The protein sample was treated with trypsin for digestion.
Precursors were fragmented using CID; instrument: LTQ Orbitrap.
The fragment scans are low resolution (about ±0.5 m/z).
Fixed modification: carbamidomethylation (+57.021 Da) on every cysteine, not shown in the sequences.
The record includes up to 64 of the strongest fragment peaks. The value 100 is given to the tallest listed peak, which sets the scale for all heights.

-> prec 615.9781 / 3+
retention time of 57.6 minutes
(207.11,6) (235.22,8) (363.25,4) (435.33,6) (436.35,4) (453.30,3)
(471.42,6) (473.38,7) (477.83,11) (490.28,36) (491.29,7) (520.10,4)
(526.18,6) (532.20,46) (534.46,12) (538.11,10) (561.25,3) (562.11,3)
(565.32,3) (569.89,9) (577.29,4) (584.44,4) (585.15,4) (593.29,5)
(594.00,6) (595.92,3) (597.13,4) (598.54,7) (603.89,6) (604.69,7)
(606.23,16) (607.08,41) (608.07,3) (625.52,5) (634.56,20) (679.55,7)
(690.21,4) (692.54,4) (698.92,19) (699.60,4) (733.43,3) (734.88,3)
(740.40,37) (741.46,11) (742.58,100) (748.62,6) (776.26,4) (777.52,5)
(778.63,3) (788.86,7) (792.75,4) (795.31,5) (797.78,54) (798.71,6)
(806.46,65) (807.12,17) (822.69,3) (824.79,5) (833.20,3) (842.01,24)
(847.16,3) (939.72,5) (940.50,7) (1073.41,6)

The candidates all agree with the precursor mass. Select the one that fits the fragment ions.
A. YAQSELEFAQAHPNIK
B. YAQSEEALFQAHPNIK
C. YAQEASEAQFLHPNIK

Answer: B
Matched fragment ions of the b and y series: 12 for A, 14 for B and 9 for C.

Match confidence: 0.99
Peaks accounted for: 207.11 [a2], 235.22 [b2], 363.25 [b3], 471.42 [y4], 477.83 [y8^2+], 534.46 [y9^2+], 538.11 [y14^3+], 569.89 [y10^2+], 634.56 [y11^2+], 698.92 [y12^2+], 742.58 [y13^2+], 806.46 [y14^2+]